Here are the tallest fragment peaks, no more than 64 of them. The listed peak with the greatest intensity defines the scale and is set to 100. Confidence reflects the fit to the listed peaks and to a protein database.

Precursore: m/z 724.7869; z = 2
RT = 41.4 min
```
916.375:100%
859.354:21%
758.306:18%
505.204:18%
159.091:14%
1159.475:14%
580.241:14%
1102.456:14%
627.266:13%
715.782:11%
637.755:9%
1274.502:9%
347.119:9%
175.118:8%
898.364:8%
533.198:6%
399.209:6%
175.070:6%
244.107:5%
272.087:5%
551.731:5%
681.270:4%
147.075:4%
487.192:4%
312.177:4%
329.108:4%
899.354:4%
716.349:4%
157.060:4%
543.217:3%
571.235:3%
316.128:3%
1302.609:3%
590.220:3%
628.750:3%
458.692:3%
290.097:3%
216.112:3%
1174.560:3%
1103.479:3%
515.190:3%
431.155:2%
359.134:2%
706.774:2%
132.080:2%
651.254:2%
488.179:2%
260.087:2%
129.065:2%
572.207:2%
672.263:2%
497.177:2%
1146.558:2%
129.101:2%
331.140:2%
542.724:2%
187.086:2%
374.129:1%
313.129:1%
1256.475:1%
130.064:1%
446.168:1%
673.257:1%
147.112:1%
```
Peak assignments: 175.118 [y1]; 312.177 [y2]; 399.209 [y3]; 627.266 [y4]; 758.306 [y5]; 859.354 [y6]; 916.375 [y7]; 458.692 [y7²⁺]; 1102.456 [y8]; 551.731 [y8²⁺]; 1159.475 [y9]; 580.241 [y9²⁺]; 1274.502 [y10]; 637.755 [y10²⁺]; 681.270 [y11²⁺]; 175.070 [b2]; 290.097 [b3]; 347.119 [b4]; 533.198 [b5]; 590.220 [b6]; 898.364 [y7-H2O]; 899.354 [y7-NH3]; 542.724 [y8-H2O²⁺]; 543.217 [y8-NH3²⁺]; 571.235 [y9-H2O²⁺]; 628.750 [y10-H2O²⁺]; 672.263 [y11-H2O²⁺]; 157.060 [b2-H2O]; 272.087 [b3-H2O]; 329.108 [b4-H2O]; 515.190 [b5-H2O]; 572.207 [b6-H2O]; 673.257 [b7-H2O]; 147.075 [a2]; 505.204 [a5]; 715.782 [parent-H2O²⁺]; 216.112 [internal GW-CO]; 244.107 [internal GW]; 260.087 [internal SDG]; 359.134 [internal DGW]; 446.168 [internal SDGW]; 159.091 [W immonium]
Putative peptide: SSDGWGTMC[+125.0477]SHR (0.99)
Calculated mass: 1447.5609 Da
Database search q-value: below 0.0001
Measured neutral mass: 1447.559 Da
Cleavage: one end was not made by the enzyme
Order taken from the database: none

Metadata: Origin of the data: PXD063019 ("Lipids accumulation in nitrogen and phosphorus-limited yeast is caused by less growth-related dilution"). Species in the dataset: Yarrowia lipolytica and Rhodotorula toruloides. The sample: strain: IFO0880; material: cells; method: label-free data-dependent acquisition, Orbitrap Fusion Lumos. Proteins were cut into peptides with trypsin. Spectra were acquired by HCD fragmentation.